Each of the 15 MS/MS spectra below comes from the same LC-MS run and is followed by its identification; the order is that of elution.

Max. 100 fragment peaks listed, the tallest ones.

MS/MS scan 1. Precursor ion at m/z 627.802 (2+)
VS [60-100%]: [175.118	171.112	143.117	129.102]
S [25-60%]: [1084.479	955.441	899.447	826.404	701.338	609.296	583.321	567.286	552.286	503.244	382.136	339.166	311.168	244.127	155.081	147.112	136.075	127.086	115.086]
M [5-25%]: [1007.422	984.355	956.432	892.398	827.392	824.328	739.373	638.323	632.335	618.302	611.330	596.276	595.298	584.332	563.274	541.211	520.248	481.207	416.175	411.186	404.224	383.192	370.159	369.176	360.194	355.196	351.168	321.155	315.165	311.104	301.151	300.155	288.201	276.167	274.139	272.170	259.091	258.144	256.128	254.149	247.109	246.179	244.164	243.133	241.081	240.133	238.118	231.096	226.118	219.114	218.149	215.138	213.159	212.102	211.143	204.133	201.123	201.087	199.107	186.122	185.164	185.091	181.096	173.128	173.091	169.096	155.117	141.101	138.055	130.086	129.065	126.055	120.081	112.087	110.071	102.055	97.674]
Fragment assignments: 143.117 [a2], 175.118 [y1], 171.112 [b2], 826.404 [y7], 136.075 [imm. Y], 567.286 [y4], 955.441 [y8], 1084.479 [y9], 638.323 [y5], 739.373 [y6], 411.186 [b4-18], 404.224 [y3], 300.155 [b3], 102.055 [imm. E], 112.087 [imm. R-17], 276.167 [y2]
Matches:
- AVEESTAYQTR - 99%

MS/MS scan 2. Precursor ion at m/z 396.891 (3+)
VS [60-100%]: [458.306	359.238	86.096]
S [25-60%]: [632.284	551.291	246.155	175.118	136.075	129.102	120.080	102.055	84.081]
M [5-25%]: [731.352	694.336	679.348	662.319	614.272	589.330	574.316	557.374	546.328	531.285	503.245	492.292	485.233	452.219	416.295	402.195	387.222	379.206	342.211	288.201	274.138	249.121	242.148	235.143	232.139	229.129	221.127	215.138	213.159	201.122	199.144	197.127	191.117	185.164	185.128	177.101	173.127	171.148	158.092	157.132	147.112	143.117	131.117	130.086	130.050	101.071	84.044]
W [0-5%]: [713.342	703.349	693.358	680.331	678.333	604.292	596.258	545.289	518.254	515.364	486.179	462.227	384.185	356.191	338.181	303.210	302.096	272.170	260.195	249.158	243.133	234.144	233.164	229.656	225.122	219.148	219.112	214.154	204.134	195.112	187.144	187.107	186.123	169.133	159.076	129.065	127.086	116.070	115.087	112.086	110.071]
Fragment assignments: 86.096 [imm. L/I], 359.238 [y3], 458.306 [y4], 175.118 [y1], 84.081 [imm. K-17], 102.055 [imm. E], 632.284 [b6], 246.155 [y2], 557.374 [y5], 84.044 [imm. E-18], 731.352 [b7], 158.092 [y1-17], 503.245 [b5], 485.233 [b5-18], 614.272 [b6-18], 402.195 [b4], 229.129 [y2-17], 342.211 [y3-17], 713.342 [b7-18], 604.292 [a6], 229.656 [y4^2], 112.086 [imm. R-17], 384.185 [b4-18]
Matches:
- KTGDTEVVLAR - 99%

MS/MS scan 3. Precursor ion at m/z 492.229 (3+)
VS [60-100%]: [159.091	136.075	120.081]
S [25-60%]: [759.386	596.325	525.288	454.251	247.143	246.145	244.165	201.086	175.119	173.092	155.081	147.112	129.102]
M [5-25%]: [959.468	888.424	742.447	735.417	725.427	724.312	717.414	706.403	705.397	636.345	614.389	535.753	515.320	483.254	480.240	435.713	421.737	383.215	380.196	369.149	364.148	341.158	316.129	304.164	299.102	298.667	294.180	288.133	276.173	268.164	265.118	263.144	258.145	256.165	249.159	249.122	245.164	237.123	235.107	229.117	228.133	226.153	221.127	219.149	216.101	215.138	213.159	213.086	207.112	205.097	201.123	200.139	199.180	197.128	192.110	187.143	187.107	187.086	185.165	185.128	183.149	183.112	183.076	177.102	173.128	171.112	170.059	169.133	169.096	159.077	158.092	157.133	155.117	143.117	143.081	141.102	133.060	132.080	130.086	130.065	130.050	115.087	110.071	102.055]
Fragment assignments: 159.091 [imm. W], 136.075 [imm. Y], 596.325 [y6], 525.288 [y5], 173.092 [a2], 759.386 [y7], 175.119 [y1], 454.251 [y4], 201.086 [b2], 102.055 [a1], 183.076 [b2-18], 383.215 [y3], 380.196 [y7^2], 480.240 [y9^2], 435.713 [y8-18^2], 959.468 [y9], 888.424 [y8], 263.144 [y5^2], 535.753 [y10-18^2], 364.148 [int(AEY)], 110.071 [imm. H], 298.667 [y6^2], 192.110 [y3^2], 158.092 [y1-17]
Matches:
- EAWEAEYAAAHAR - 99%

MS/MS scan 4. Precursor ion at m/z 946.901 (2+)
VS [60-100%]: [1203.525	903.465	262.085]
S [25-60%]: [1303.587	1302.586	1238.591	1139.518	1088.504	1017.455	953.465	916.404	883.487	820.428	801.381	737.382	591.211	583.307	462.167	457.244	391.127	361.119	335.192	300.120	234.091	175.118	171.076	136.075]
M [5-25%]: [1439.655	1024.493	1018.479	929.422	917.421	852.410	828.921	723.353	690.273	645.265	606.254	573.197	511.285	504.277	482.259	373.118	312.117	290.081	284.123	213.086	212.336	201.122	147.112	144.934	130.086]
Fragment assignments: 262.085 [b2], 1203.525 [y11], 462.167 [b4], 916.404 [y8], 1017.455 [y9], 391.127 [b3], 801.381 [y7], 737.382 [y7-64], 583.307 [y5], 1303.587 [y12+i], 1302.586 [y12], 361.119 [int(C[Carbamidomethyl]EA)], 335.192 [y3], 591.211 [b5], 1139.518 [y11-64], 234.091 [a2], 1238.591 [y12-64], 852.410 [y8-64], 482.259 [y4], 147.112 [y1], 1024.493 [y10-64], 290.081 [int(C[Carbamidomethyl]E)], 573.197 [b5-18], 373.118 [b3-18], 130.086 [y1-17], 690.273 [b6]
Matches:
- TC[Carbamidomethyl]EAEVDATDAM[Oxidation]TFSTK - 99%

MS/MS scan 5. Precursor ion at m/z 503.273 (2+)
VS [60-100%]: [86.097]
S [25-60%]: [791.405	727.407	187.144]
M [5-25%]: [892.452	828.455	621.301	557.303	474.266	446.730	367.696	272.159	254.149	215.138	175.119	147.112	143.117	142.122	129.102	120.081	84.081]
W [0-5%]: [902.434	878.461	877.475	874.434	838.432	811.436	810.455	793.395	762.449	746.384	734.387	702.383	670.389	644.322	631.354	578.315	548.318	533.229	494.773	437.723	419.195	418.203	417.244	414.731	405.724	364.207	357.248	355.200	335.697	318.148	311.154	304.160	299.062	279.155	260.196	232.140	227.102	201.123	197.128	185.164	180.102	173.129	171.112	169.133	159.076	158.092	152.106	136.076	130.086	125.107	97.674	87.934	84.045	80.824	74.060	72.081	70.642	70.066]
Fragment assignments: 86.097 [imm. L/I], 727.407 [y7-64], 187.144 [a2], 791.405 [y7], 621.301 [y5], 474.266 [y4], 215.138 [b2], 828.455 [y8-64], 892.452 [y8], 557.303 [y5-64], 254.149 [b3-18], 175.119 [y1], 446.730 [y8^2], 272.159 [b3], 143.117 [int(GL-28)], 367.696 [y6^2], 74.060 [imm. T], 304.160 [y2], 197.128 [b2-18], 734.387 [y6], 171.112 [int(GL)], 311.154 [y5^2], 414.731 [y8-64^2], 159.076 [int(TG)], 670.389 [y6-64], 279.155 [y5-64^2], 419.195 [int(TGLM[Oxidation])], 437.723 [y8-18^2], 417.244 [y3], 318.148 [int(GLM[Oxidation])], 874.434 [y8-18], 84.045 [imm. E-18], 335.697 [y6-64^2], 158.092 [y1-17], 702.383 [b7]
Matches:
- ITGLM[Oxidation]GIER - 99%

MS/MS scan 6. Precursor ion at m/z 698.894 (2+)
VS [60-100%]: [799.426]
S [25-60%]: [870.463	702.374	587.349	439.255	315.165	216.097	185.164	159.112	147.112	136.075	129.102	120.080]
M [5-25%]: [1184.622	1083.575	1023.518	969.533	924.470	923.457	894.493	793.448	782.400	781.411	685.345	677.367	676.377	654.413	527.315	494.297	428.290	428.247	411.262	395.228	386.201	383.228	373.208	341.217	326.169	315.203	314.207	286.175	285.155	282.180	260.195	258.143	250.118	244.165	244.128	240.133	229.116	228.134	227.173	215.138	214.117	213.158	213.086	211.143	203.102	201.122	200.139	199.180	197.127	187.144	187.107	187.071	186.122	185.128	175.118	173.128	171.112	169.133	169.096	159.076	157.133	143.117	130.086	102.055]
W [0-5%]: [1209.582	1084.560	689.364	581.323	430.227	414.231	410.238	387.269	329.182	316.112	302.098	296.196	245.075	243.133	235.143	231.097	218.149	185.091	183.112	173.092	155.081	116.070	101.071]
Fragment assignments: 799.426 [y7], 870.463 [y8], 587.349 [y5], 702.374 [y6], 315.165 [int(TNV)], 185.164 [a2], 175.118 [y1], 213.158 [b2], 969.533 [y9], 1184.622 [y11], 102.055 [imm. E], 781.411 [y7-18], 428.247 [b4], 1083.575 [y10], 527.315 [b5], 782.400 [y7-17], 285.155 [int(NVA)], 685.345 [y6-17], 314.207 [b3], 386.201 [int(TNVA)], 410.238 [b4-18], 387.269 [y3], 329.182 [int(LTN)], 316.112 [int(DAE)], 581.323 [b6-17], 296.196 [b3-18]
Matches:
- VLTNVAPDAEIVR - 99%

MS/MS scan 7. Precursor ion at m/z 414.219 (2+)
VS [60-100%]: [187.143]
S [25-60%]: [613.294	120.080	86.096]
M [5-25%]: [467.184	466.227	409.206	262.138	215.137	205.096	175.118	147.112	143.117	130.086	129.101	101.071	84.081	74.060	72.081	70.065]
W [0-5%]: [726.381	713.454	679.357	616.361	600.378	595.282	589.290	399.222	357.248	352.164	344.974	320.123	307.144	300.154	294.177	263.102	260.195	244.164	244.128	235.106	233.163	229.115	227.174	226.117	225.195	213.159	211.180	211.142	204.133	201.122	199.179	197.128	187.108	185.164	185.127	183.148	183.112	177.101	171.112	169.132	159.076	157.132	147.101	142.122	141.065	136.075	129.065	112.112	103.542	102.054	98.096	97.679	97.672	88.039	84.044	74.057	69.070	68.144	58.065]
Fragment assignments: 187.143 [a2], 86.096 [imm. L/I], 120.080 [imm. F], 613.294 [y5], 262.138 [y2], 466.227 [y4], 129.101 [y1-18], 215.137 [b2], 147.112 [y1], 84.081 [imm. K-17], 74.060 [a1], 130.086 [y1-17], 205.096 [int(FG)], 409.206 [y3], 244.128 [y2-18], 177.101 [int(FG-28)], 352.164 [int(FGF)], 320.123 [int(GFD)], 595.282 [y5-18], 197.128 [b2-18], 263.102 [int(FD)], 235.106 [int(FD-28)], 726.381 [y6], 88.039 [imm. D]
Matches:
- TLFGFDK - 99%

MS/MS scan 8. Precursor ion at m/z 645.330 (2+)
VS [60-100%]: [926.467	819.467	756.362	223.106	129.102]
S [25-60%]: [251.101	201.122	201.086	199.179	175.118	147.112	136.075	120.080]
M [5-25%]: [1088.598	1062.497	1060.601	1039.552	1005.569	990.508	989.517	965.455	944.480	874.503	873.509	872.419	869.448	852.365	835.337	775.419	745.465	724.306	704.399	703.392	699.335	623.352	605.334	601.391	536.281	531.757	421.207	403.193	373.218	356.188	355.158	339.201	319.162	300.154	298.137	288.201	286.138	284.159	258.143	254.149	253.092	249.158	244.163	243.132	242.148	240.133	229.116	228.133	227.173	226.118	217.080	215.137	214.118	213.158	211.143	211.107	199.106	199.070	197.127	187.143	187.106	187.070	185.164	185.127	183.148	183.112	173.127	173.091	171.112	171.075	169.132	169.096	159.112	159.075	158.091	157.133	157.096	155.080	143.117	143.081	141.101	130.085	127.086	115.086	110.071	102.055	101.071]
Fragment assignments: 926.467 [y8], 223.106 [a2], 756.362 [y6], 136.075 [imm. Y], 251.101 [b2], 175.118 [y1], 1039.552 [y9], 869.448 [y7], 536.281 [y4], 373.218 [y3], 699.335 [y5], 356.188 [y3-17], 228.133 [int(GLG)], 403.193 [b4-18], 158.091 [y1-17], 421.207 [b4]
Matches:
- SYIGLGYYPTR - 99%

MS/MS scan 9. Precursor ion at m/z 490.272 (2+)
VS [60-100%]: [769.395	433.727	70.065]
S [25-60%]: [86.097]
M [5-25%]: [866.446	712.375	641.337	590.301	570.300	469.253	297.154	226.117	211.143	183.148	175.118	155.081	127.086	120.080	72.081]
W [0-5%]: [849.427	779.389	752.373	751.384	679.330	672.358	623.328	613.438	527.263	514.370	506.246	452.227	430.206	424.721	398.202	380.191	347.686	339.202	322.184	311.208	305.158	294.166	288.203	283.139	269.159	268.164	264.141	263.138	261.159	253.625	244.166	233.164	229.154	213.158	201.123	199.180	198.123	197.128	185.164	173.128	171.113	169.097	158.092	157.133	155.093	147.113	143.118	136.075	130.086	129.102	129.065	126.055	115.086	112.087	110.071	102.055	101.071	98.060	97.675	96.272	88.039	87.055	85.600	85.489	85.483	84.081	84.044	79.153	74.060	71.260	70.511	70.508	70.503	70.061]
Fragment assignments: 70.065 [imm. P], 769.395 [y7], 433.727 [y8^2], 86.097 [imm. L/I], 155.081 [int(PG)], 712.375 [y6], 641.337 [y5], 226.117 [int(PGA)], 570.300 [y4], 866.446 [y8], 183.148 [a2], 175.118 [y1], 120.080 [imm. F], 297.154 [int(PGAA)], 469.253 [y3], 127.086 [int(PG-28)], 211.143 [b2], 424.721 [y8-18^2], 305.158 [y2-17], 322.184 [y2], 268.164 [b3], 752.373 [y7-17], 751.384 [y7-18], 452.227 [y3-17], 311.208 [a4], 158.092 [y1-17], 398.202 [int(PGAAT)], 623.328 [y5-18], 339.202 [b4], 129.065 [int(GA)], 101.071 [int(GA-28)], 74.060 [imm. T], 849.427 [y8-17], 347.686 [y6-18^2], 112.087 [imm. R-17]
Matches:
- LPGAATFFR - 99%

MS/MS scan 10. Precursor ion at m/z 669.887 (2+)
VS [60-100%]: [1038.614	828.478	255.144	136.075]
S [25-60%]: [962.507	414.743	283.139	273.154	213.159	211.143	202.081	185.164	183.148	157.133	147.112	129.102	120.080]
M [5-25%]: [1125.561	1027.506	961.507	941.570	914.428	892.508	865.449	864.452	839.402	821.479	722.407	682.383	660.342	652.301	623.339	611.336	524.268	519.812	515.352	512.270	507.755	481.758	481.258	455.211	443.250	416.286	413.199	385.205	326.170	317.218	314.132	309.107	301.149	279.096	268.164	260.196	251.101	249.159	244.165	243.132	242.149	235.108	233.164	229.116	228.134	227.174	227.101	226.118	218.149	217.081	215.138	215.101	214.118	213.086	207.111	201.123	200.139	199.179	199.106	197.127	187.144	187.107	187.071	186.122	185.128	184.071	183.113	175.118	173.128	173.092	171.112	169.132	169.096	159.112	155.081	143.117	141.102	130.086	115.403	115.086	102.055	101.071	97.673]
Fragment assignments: 828.478 [y8], 1038.614 [y10], 129.102 [y1-18], 283.139 [b4-18], 147.112 [y1], 202.081 [b3], 414.743 [y8^2], 273.154 [a4], 184.071 [b3-18], 512.270 [int(PTDVV)], 611.336 [int(PTDVVV)], 130.086 [y1-17], 201.123 [y2-17], 413.199 [int(PTDV)], 623.339 [int(PLPTDV)], 301.149 [b4], 314.132 [int(PTD)], 416.286 [y4], 317.218 [y3], 515.352 [y5], 218.149 [y2], 524.268 [int(PLPTD)], 941.570 [y9], 200.139 [y2-18], 519.812 [y10^2]
Matches:
- GGSVPLPTDVVVAK - 99%

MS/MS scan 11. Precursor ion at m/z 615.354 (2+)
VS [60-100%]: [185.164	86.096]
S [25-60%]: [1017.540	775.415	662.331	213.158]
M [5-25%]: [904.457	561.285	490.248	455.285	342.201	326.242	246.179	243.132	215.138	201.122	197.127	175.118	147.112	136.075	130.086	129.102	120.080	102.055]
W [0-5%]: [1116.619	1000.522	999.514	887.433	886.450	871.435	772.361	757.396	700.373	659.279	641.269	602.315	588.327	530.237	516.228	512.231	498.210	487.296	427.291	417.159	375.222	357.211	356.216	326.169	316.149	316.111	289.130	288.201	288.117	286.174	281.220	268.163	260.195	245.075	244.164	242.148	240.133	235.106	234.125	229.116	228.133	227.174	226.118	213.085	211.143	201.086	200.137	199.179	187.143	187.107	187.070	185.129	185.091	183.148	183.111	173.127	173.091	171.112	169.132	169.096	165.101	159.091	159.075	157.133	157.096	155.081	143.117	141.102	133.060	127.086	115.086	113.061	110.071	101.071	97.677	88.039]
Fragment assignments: 86.096 [imm. L/I], 185.164 [a2], 213.158 [b2], 1017.540 [y9], 775.415 [y7], 662.331 [y6], 243.132 [int(LE)], 904.457 [y8], 129.102 [y1-18], 215.138 [int(IT)], 147.112 [y1], 561.285 [y5], 201.122 [int(EV-28)], 130.086 [y1-17], 490.248 [y4], 246.179 [y2], 326.242 [b3], 102.055 [imm. E], 342.201 [int(VLE)], 455.285 [b4], 197.127 [int(IT-18)], 417.159 [int(TADE)], 187.143 [int(IT-28)], 356.216 [int(LEI)], 886.450 [y8-18], 286.174 [int(ITA)], 375.222 [y3], 229.116 [int(EV)], 357.211 [y3-18], 173.091 [int(TA)], 159.075 [int(AD-28)], 288.117 [int(TAD)], 187.070 [int(AD)], 245.075 [int(DE)], 316.111 [int(ADE)], 155.081 [int(TA-18)], 427.291 [a4], 268.163 [int(ITA-18)], 88.039 [imm. D], 1000.522 [y9-17], 887.433 [y8-17]
Matches:
- LVLEITADEVK - 99%

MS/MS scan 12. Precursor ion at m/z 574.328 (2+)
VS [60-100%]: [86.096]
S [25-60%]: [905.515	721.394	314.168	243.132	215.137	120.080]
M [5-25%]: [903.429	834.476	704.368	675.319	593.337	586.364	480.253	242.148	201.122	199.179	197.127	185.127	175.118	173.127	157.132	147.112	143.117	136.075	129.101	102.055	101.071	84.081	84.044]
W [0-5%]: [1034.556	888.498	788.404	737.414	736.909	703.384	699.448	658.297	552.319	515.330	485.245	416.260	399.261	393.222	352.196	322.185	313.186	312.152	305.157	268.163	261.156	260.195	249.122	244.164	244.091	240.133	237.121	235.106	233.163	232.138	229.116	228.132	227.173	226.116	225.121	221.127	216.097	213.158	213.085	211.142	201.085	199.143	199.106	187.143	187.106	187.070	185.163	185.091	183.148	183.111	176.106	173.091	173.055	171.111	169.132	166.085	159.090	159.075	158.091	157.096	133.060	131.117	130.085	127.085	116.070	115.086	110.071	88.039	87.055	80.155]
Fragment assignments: 86.096 [imm. L/I], 243.132 [b2], 120.080 [imm. F], 721.394 [y6], 215.137 [a2], 905.515 [y8], 314.168 [b3], 175.118 [y1], 593.337 [y5], 480.253 [y4], 834.476 [y7], 157.132 [int(AI-28)], 102.055 [imm. E], 201.122 [int(LS)], 101.071 [imm. Q], 242.148 [int(IQ)], 84.044 [imm. E-18], 704.368 [y6-17], 185.127 [int(AI)], 173.127 [int(LS-28)], 1034.556 [y9], 322.185 [y2], 159.075 [int(SA)], 393.222 [y3], 703.384 [y6-18], 201.085 [int(EA)], 313.186 [int(AIQ)], 183.111 [int(LS-18)], 158.091 [y1-17], 352.196 [y6-18^2], 737.414 [b7-18], 173.091 [int(EA-28)], 225.121 [b2-18], 305.157 [y2-17]
Matches:
- LEAIQLSAFR - 99%

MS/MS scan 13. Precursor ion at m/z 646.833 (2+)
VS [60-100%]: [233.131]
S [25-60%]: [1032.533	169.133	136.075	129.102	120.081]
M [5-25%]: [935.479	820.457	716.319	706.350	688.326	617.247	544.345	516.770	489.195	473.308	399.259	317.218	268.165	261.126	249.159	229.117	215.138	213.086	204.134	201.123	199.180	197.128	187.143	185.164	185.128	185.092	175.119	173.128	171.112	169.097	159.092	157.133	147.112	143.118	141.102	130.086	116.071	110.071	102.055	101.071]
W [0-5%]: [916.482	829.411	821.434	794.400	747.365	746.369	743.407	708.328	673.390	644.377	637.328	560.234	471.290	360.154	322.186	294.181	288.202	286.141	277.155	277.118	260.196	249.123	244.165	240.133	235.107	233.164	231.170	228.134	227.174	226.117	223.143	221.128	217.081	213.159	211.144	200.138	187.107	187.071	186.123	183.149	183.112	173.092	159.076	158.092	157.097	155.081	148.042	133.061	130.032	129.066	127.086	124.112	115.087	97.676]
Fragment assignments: 233.131 [a2], 120.081 [imm. F], 1032.533 [y10], 129.102 [y1-18], 147.112 [y1], 261.126 [b2], 516.770 [y10^2], 399.259 [y4-17], 204.134 [y2], 820.457 [y8], 130.086 [y1-17], 102.055 [imm. E], 544.345 [y6], 935.479 [y9], 489.195 [int(PDFE)], 473.308 [y5], 197.128 [b2-64], 317.218 [y3], 228.134 [int(AGV)], 187.107 [y2-17], 360.154 [int(PDF)], 186.123 [y2-18], 673.390 [y7], 294.181 [b3-64], 560.234 [int(PDFEA)]
Matches:
- M[Oxidation]LPDFEAGVLGK - 99%

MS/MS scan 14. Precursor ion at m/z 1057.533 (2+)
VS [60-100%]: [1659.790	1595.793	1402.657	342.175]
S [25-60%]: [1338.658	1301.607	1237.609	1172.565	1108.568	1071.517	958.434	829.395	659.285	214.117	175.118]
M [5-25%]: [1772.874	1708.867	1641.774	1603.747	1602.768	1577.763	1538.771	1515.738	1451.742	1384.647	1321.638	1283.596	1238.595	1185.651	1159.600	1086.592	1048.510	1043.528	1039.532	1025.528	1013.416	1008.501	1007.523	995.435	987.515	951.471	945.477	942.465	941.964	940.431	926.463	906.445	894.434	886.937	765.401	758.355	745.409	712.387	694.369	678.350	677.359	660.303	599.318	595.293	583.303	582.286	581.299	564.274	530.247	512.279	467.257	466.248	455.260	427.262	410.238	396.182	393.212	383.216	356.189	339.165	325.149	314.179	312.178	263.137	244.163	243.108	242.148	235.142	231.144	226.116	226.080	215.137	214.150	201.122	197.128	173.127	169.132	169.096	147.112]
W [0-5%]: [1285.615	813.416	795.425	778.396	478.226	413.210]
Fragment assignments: 342.175 [b3], 1659.790 [y15], 1402.657 [y12], 1595.793 [y15-64], 1338.658 [y12-64], 1172.565 [y10], 829.395 [y7], 1301.607 [y11], 958.434 [y8], 175.118 [y1], 1108.568 [y10-64], 1237.609 [y11-64], 1071.517 [y9], 214.117 [b2], 659.285 [y5], 243.108 [int(NQ)], 758.355 [y6], 1515.738 [y13], 894.434 [y8-64], 1451.742 [y13-64], 595.293 [y5-64], 1602.768 [y14], 1538.771 [y14-64], 455.260 [b4], 1025.528 [b10-18], 1772.874 [y16], 1007.523 [y9-64], 1708.867 [y16-64], 530.247 [y4], 942.465 [y17-17^2], 356.189 [int(NQI)], 312.178 [y2], 1641.774 [y15-18], 325.149 [b3-17], 201.122 [int(SL)], 383.216 [y3], 197.128 [int(LT-18)], 242.148 [int(QI)], 581.299 [b6-18], 1048.510 [p-18^2], 215.137 [int(LT)], 886.937 [y16^2], 582.286 [b6-17], 941.964 [y17-18^2], 466.248 [y4-64], 427.262 [a4], 1384.647 [y12-18], 173.127 [int(SL-28)], 712.387 [b7], 512.279 [b5], 1283.596 [y11-18], 1043.528 [b10], 314.179 [a3], 940.431 [y8-18], 413.210 [int(NQIG)], 795.425 [b8-18]
Matches:
- VNQIGSLTETLEAVEM[Oxidation]AHR - 99%

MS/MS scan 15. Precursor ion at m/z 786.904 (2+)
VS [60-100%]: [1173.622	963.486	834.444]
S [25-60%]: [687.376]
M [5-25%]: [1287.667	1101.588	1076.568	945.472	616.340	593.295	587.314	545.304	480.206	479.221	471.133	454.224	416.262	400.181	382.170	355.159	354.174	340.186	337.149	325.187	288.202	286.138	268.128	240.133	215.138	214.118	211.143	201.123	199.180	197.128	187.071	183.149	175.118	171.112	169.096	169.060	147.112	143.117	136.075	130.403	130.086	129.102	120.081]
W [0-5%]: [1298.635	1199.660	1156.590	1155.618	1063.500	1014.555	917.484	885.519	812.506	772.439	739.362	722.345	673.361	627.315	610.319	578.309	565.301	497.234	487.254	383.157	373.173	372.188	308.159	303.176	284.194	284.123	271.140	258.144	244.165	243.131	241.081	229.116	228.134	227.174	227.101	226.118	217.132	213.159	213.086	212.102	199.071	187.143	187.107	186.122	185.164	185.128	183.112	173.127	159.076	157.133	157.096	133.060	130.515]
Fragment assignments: 1173.622 [y10], 834.444 [y7], 963.486 [y8], 687.376 [y6], 616.340 [y5], 120.081 [imm. F], 1076.568 [y9], 187.071 [b2], 183.149 [int(PL-28)], 175.118 [y1], 1287.667 [y11], 382.170 [b4-18], 129.102 [int(GV-28)], 286.138 [b3], 340.186 [int(PLE)], 587.314 [y10^2], 214.118 [int(VN)], 211.143 [int(PL)], 268.128 [b3-18], 480.206 [b5-17], 545.304 [y4], 416.262 [y3], 945.472 [y8-18], 400.181 [b4], 325.187 [int(NPL)], 479.221 [b5-18], 169.060 [b2-18], 593.295 [b6-17], 288.202 [y2], 1156.590 [y10-17], 212.102 [int(NP)], 383.157 [b4-17], 578.309 [y10-18^2], 186.122 [int(VN-28)], 271.140 [int(GVN)], 258.144 [a3], 157.096 [int(GV)], 739.362 [b7], 497.234 [b5], 159.076 [a2], 487.254 [int(PLEF)], 372.188 [a4], 1155.618 [y10-18], 610.319 [b6]
Matches:
- EGVNPLEFAAEQLR - 99%

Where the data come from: Protein cleavage by trypsin. Acquired on Q Exactive Plus with HCD.